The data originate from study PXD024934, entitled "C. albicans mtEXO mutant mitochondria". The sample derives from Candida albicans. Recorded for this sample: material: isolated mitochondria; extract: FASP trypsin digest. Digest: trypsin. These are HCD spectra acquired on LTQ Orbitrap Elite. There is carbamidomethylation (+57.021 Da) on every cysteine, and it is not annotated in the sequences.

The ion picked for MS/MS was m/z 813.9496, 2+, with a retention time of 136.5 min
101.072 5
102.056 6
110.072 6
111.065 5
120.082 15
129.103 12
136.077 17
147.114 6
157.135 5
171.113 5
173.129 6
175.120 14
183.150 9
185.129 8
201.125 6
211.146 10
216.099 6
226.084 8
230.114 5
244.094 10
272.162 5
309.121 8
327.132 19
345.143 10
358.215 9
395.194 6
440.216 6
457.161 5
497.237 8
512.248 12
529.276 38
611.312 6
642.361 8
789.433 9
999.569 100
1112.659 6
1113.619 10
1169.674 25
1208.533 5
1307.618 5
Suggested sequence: ENTLGLPLFIPQER
Confidence in the match: 0.99
Monoisotopic mass: 1625.8777 Da
Precursor mass error: +4.3 ppm
Matched intensity: 75%
Cleavages seen: 9 of 13
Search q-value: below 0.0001
Source protein: Alpha-MPP (MAS2, A0A1D8PN84)
Species: Candida albicans
Neutral mass: 1625.885 Da
Residues the ladder does not order: E1-N2, P7-L8, P11-E13
Fragment assignments: 999.569: y8, 529.276: y4, 1169.674: y10, 327.132: b3-18, 120.082: immonium F, 175.120: y1, 512.248: y4-17, 345.143: b3, 211.146: int. LP, 244.094: b2, 358.215: int. PLF, 789.433: y6, 183.150: int. LP-28, 497.237: b5-18, 226.084: b2-18, 642.361: y5, 440.216: b4-18, 1112.659: y9, 216.099: a2, 102.056: a1, 611.312: b6-17, 272.162: int. TLG, 101.072: immonium Q, 171.113: int. LG